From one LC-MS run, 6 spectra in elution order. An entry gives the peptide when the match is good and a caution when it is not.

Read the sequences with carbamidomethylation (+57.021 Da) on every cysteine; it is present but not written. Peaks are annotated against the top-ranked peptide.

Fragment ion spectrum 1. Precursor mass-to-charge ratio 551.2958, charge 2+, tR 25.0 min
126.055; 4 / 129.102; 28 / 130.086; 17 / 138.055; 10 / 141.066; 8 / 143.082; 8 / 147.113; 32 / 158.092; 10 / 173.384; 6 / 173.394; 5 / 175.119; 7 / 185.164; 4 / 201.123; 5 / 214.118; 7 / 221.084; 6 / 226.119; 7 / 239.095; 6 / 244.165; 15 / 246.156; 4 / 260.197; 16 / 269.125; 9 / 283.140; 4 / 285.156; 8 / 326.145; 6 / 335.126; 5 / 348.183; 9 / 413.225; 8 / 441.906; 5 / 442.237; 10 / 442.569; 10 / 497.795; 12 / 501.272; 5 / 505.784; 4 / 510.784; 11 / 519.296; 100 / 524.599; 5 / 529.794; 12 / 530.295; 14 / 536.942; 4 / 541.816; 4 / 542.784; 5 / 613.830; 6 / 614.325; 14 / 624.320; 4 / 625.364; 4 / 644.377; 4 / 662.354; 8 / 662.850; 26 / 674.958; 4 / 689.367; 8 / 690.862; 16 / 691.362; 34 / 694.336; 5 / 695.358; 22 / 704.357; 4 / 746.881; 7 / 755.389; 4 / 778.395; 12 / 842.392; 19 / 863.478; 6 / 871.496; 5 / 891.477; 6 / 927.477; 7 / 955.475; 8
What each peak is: [(147.113, "y1 +K"), (260.197, "y2 +I"), (689.367, "y6"), (143.082, "b1 +(+43.01)-V"), (413.225, "b3 +NR"), (624.320, "b5 +PN"), (695.358, "b6 +A"), (348.183, "b6^2"), (842.392, "b7 +M(+15.99)"), (955.475, "b8 +I"), (129.102, "y1-H2O"), (130.086, "y1-NH3"), (625.364, "y6-CH4SO"), (778.395, "b7-CH4SO"), (891.477, "b8-CH4SO"), (927.477, "a8"), (519.296, "precursor-CH4SO^2"), (542.784, "precursor-NH3^2"), (283.140, "internal PNA")]
Putative IDs:
#1 (+43.01)-VNRPNAM(+15.99)IK, likely

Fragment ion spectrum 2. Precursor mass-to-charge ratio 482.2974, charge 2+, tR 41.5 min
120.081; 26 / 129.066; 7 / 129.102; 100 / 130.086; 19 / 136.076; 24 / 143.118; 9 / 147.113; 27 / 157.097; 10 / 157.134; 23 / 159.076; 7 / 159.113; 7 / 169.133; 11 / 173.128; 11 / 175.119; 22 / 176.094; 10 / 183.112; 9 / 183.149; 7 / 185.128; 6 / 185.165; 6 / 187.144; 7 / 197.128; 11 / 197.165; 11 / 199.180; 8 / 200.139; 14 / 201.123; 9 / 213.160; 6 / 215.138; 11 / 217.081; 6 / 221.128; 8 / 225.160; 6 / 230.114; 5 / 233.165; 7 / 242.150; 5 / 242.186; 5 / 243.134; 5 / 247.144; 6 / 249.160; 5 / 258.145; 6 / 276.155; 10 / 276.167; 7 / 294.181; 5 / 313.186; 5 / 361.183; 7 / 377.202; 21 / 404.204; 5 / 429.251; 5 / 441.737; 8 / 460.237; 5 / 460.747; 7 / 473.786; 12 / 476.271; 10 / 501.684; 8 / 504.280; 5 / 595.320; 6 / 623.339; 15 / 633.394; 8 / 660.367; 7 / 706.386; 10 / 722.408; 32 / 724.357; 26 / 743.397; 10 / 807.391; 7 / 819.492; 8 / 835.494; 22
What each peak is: -
Putative IDs: no confident match

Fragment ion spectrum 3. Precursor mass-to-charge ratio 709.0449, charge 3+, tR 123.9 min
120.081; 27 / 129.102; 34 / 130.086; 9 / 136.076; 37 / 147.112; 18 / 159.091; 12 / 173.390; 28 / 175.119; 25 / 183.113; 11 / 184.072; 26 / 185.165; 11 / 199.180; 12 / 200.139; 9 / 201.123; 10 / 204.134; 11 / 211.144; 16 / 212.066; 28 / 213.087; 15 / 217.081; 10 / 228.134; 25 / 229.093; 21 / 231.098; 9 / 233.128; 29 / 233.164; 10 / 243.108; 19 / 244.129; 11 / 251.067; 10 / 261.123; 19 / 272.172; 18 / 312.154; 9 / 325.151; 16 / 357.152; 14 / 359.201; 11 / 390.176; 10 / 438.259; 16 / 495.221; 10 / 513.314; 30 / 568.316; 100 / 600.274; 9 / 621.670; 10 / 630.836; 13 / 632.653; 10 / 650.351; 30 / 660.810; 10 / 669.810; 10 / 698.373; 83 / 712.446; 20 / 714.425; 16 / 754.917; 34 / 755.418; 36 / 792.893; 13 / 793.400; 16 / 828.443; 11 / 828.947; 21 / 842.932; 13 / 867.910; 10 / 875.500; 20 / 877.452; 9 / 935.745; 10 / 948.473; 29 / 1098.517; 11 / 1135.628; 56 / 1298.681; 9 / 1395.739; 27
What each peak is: [(175.119, "y1 +R"), (513.314, "y5"), (712.446, "y7 +AK"), (438.259, "y8^2 +Y"), (1135.628, "y10 +PY"), (568.316, "y10^2"), (1298.681, "y11 +Y"), (1395.739, "y12 +P"), (698.373, "y12^2"), (754.917, "y13^2 +L"), (828.443, "y14^2 +F"), (228.134, "b2 +IN"), (325.151, "b3-NH3"), (600.274, "b5-NH3"), (200.139, "a2"), (211.144, "internal LP"), (229.093, "internal NN"), (233.128, "internal PY-CO"), (243.108, "internal NQ"), (261.123, "internal PY"), (357.152, "internal NNQ"), (390.176, "internal NQF"), (495.221, "internal PYYA"), (120.081, "imm. F"), (136.076, "imm. Y"), (755.418, "y13^2+i"), (828.947, "y14^2+i")]
Putative IDs:
#1 INNQFLPYPYYAKPAAVR, near certain
Calculated monoisotopic mass: 2124.1156 Da; Share of listed intensity explained: 57%; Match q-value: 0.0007; Cleavage: one end was not made by the enzyme

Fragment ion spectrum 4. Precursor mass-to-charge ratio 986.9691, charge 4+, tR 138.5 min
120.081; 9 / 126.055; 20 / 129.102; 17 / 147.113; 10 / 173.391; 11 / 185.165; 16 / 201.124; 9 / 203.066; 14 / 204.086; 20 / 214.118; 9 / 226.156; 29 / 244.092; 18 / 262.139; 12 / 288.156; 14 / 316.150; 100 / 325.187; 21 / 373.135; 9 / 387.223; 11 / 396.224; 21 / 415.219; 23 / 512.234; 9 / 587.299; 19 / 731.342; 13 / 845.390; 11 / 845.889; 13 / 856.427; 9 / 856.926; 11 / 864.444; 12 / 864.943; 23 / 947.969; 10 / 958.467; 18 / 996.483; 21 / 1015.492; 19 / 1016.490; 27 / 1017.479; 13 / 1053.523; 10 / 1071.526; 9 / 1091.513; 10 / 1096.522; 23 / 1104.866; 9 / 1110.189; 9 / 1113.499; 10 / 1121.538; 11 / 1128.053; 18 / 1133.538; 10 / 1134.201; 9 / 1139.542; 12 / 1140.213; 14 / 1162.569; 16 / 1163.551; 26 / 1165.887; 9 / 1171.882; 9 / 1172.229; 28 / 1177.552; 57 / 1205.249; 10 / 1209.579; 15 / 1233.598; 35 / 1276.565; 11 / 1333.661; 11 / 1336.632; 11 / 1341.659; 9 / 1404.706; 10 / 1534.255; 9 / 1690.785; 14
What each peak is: [(147.113, "y1 +K"), (262.139, "y2 +D"), (587.299, "y5 +PVE"), (958.467, "y16^2"), (1209.579, "y20^2"), (1053.523, "y27^3"), (1096.522, "y28^3 +E"), (1139.542, "y29^3 +E"), (1177.552, "y30^3 +N"), (203.066, "b2 +SD"), (316.150, "b3 +L"), (415.219, "b4 +V"), (1690.785, "b15"), (845.889, "b15^2"), (1015.492, "b18^2 +PEL"), (1128.053, "b20^2 +PK"), (129.102, "y1-H2O"), (512.234, "b5-NH3"), (288.156, "a3"), (387.223, "a4"), (373.135, "internal NEE"), (120.081, "imm. F")]
Putative IDs:
#1 SDLVNEEATGQFHVYPELPKPSISSNNSN(+203.08)PVEDK, long shot
#2 SDLVNEEATGQFHVYPELPKPSISSNN(+203.08)SNPVEDK, long shot
#3 SDLVNEEATGQFHVYPELPKPSISSN(+203.08)NSNPVEDK, long shot

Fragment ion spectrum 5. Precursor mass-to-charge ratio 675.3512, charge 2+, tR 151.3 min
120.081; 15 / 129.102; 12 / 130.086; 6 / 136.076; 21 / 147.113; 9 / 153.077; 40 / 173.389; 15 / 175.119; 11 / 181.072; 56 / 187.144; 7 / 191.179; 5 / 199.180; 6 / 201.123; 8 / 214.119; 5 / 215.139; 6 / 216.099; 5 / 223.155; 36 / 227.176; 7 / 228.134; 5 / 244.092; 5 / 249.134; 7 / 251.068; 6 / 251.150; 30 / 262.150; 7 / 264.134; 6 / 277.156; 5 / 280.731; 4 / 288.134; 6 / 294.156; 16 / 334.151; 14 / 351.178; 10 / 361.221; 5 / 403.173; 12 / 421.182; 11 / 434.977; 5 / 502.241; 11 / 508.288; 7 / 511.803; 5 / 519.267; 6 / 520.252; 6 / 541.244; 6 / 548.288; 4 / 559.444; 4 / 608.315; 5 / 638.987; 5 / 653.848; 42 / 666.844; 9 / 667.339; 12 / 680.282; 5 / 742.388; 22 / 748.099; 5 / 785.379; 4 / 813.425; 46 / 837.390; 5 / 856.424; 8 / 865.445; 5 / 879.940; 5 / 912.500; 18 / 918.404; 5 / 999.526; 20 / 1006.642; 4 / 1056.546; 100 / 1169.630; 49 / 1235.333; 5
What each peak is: [(175.119, "y1 +R"), (262.150, "y2 +S"), (361.221, "y3 +V"), (508.288, "y4 +F"), (742.388, "y6 +SF"), (813.425, "y7 +A"), (912.500, "y8 +V"), (999.526, "y9 +S"), (1056.546, "y10 +G"), (1169.630, "y11 +I"), (181.072, "b1 +(+43.01)-H"), (294.156, "b2 +I"), (351.178, "b3 +G"), (608.315, "b6 +SVA"), (519.267, "b5-H2O"), (153.077, "a1"), (666.844, "precursor-NH3^2"), (120.081, "imm. F")]
Putative IDs:
#1 (+43.01)-HIGSVASFFVSR, very likely
Calculated monoisotopic mass: 1348.6888 Da; Share of listed intensity explained: 52%; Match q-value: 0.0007

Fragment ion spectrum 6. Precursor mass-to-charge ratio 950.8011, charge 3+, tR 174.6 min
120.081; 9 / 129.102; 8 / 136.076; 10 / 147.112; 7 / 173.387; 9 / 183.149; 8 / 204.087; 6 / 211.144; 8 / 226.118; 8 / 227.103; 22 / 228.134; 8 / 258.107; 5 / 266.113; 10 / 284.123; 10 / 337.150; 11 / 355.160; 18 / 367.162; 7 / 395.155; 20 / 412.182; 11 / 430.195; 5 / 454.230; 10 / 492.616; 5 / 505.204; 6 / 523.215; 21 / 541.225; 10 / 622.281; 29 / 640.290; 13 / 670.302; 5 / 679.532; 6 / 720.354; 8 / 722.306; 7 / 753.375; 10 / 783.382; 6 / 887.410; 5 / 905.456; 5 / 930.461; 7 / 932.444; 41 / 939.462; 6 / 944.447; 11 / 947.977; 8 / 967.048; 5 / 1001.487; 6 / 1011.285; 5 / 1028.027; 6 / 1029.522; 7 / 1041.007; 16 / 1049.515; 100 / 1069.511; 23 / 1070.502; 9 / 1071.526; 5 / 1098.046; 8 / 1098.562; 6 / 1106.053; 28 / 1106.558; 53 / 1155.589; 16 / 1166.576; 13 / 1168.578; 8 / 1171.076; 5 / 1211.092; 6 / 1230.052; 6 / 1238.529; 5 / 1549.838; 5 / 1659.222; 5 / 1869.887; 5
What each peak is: [(722.306, "y5"), (932.444, "y7 +PL"), (1069.511, "y8 +H"), (1168.578, "y9 +V"), (887.410, "y14^2"), (944.447, "y15^2 +N"), (1049.515, "y17^2 +PI"), (1106.053, "y18^2 +I"), (1155.589, "y19^2 +V"), (284.123, "b3 +EGP"), (541.225, "b5 +EQ"), (640.290, "b6 +V"), (753.375, "b7 +I"), (1869.887, "y15-H2O"), (1041.007, "y17-NH3^2"), (1211.092, "y20-NH3^2"), (266.113, "b3-H2O"), (395.155, "b4-H2O"), (523.215, "b5-H2O"), (622.281, "b6-H2O"), (183.149, "internal IP-CO"), (211.144, "internal IP"), (227.103, "internal PE"), (228.134, "internal QV"), (258.107, "internal EQ"), (337.150, "internal PEQ-H2O"), (355.160, "internal PEQ"), (412.182, "internal GPEQ"), (454.230, "internal PEQV"), (670.302, "internal PINSEE"), (120.081, "imm. F"), (1106.558, "y18^2+i")]
Putative IDs:
#1 EGPEQVIPINSEELFVHPLWNRSC, very likely
Calculated monoisotopic mass: 2849.3807 Da; Share of listed intensity explained: 72%; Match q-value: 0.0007; Cleavage: one end was not made by the enzyme

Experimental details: Peptides were produced with trypsin as the protease. Fragmentation was carried out by HCD, with Orbitrap Fusion as the instrument.